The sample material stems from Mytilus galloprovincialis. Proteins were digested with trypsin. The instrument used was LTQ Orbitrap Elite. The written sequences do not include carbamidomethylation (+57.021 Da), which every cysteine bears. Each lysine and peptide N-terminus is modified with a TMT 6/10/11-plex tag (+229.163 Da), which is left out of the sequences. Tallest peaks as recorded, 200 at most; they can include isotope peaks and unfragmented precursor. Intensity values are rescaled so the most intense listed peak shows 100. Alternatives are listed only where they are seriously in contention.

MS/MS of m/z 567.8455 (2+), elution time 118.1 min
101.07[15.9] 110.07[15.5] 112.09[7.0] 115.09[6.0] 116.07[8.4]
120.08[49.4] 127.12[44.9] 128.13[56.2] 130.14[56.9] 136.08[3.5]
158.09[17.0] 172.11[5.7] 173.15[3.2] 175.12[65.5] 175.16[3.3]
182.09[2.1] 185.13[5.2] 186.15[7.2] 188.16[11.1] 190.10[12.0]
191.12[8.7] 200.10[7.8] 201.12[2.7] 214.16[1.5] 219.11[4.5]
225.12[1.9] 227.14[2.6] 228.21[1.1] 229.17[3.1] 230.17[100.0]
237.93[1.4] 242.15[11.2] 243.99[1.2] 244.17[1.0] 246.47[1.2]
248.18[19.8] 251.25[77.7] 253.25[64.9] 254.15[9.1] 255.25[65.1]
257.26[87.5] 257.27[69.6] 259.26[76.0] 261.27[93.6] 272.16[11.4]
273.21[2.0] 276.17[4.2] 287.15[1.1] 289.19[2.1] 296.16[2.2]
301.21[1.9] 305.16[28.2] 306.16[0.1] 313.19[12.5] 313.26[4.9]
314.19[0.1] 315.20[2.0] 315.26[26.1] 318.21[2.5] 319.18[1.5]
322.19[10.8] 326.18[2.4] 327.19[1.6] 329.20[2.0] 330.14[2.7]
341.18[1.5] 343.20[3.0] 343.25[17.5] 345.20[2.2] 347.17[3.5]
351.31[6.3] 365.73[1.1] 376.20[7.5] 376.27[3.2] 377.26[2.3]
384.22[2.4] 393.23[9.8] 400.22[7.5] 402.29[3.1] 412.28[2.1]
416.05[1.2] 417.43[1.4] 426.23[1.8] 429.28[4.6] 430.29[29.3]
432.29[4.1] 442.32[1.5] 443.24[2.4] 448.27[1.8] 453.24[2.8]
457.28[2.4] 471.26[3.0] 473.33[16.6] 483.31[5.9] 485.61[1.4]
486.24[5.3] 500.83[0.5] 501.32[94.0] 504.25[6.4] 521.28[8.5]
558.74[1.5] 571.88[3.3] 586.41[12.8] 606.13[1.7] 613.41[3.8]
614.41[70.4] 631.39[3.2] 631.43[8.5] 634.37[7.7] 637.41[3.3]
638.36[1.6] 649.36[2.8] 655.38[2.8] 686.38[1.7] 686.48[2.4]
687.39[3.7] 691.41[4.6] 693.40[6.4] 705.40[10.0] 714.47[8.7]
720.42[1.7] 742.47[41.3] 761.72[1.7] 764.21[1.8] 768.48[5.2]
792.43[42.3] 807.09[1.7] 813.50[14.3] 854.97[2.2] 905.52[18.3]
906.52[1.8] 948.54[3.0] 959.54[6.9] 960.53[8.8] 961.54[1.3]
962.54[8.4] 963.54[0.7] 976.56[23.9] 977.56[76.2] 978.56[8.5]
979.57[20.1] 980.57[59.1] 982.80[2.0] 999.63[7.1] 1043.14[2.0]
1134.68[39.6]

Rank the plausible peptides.
LSAIQAFR
Confidence: 0.99
Also possible: none

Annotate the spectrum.
imm(Q)	101.07
imm(R-NH3)	112.09
imm(F)	120.08
reporter	127.12
reporter	128.13
reporter	130.14
y1-NH3	158.09
y1	175.12
whole tag	230.17
internal-SAI-H2O	254.15
internal-SAI	272.16
y2-NH3	305.16
y2-NH3 13C	306.16
internal-AIQ	313.19
internal-AIQ 13C	314.19
a1	315.26
y2	322.19
b1	343.25
internal-QAF	347.17
y3-NH3	376.20
internal-AIQA	384.22
y3	393.23
internal-SAIQ	400.22
a2	402.29
b2-H2O	412.28
b2	430.29
a3	473.33
b3-H2O	483.31
b3	501.32
y4-NH3	504.25
y4	521.28
a4	586.41
b4	614.41
y5	634.37
y6	705.40
a5	714.47
b5	742.47
y7	792.43
b6	813.50
parent	1134.68

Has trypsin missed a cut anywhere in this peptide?
Missed sites: 0.

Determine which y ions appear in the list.
y1, y2, y3, y4, y5, y6 and y7.

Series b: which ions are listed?
b1, b2, b3, b4, b5 and b6.